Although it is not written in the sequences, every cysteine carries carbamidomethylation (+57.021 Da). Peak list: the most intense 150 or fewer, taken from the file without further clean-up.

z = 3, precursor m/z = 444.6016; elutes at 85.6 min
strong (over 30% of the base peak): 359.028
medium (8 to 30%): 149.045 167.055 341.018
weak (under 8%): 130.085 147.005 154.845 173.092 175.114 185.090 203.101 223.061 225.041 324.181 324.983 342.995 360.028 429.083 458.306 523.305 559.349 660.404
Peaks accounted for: {"458.306": "y4+", "559.349": "y5+", "660.404": "y6+", "203.101": "b2+", "185.090": "b2-H2O+"}
First choice: TTLTAAITTVLAR
How sure: probable, 90%
Not ruled out: none
PTMs: none
Elemental formula: C58H106N16O19
Monoisotopic mass: 1330.7820 Da
Bond coverage: 4 of 12
From protein: Elongation factor Tu (tuf, P64030)

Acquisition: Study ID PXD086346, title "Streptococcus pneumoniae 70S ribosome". Sampled organism(s): Streptococcus pneumoniae TIGR4. Purified 70S ribosomes were lysed in LDS buffer with nuclease. 20 µg of protein was run partway into a 10% Bis-Tris gel and Coomassie stained. Each lane was cut into three slices and digested with trypsin. LC-MS/MS on a Q Exactive HF. Recorded for this sample: strain: TIGR4; material: purified 70S ribosome; extract: in-gel trypsin digest, three gel slices. The enzyme used for digestion was trypsin. Source instrument: Q Exactive HF.